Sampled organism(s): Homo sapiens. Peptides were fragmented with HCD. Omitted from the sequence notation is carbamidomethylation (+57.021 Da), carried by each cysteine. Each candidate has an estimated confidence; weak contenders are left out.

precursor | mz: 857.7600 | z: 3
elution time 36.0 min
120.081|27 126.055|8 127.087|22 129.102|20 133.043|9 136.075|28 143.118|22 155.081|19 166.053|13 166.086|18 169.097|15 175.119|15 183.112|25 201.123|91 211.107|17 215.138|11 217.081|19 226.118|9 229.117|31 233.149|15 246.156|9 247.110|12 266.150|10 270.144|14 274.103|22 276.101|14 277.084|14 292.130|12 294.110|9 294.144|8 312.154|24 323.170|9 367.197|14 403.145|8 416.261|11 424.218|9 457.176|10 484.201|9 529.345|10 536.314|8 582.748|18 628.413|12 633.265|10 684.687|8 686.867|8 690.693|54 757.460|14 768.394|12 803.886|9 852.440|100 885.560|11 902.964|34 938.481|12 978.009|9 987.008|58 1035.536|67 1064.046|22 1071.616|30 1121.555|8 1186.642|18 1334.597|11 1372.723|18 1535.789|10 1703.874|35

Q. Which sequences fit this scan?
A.
1. EVTDGPPATPAYWDGEKEVLAVAR: secure

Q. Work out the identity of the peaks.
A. 852.440 -> y15²⁺, 201.123 -> a2, 1035.536 -> y19²⁺, 987.008 -> y18²⁺, 1703.874 -> y15, 902.964 -> y16²⁺, 229.117 -> b2, 1071.616 -> y10, 136.075 -> imm(Y), 312.154 -> b3-H2O, 274.103 -> internal TDG, 1064.046 -> y20²⁺, 127.087 -> internal GP-CO, 217.081 -> internal TD, 155.081 -> internal GP, 1186.642 -> y11, 1372.723 -> y12, 211.107 -> b2-H2O, 169.097 -> internal PA, 175.119 -> y1, 270.144 -> internal PAT, 367.197 -> internal PPAT, 757.460 -> y7, 628.413 -> y6, 768.394 -> y13²⁺, 938.481 -> y17²⁺, 416.261 -> y4, 266.150 -> internal PPA, 529.345 -> y5, 633.265 -> internal PAYWD, 1535.789 -> y13, 978.009 -> y18-H2O²⁺, 246.156 -> y2, 323.170 -> internal GPPA, 484.201 -> b5-H2O, 686.867 -> y12²⁺, 1121.555 -> y21²⁺, 536.314 -> y10²⁺

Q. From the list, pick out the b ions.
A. b2.

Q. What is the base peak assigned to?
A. The signal at m/z 852.440 corresponds to y15²⁺, namely the last 15 residues (PAYWDGEKEVLAVAR), charge 2+.

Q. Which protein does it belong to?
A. Matrix remodeling-associated protein 8 (MXRA8, Q9BRK3), residues 155 to 178.

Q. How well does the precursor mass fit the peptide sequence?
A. Calculated m/z: 857.7624; error: -2.8 ppm.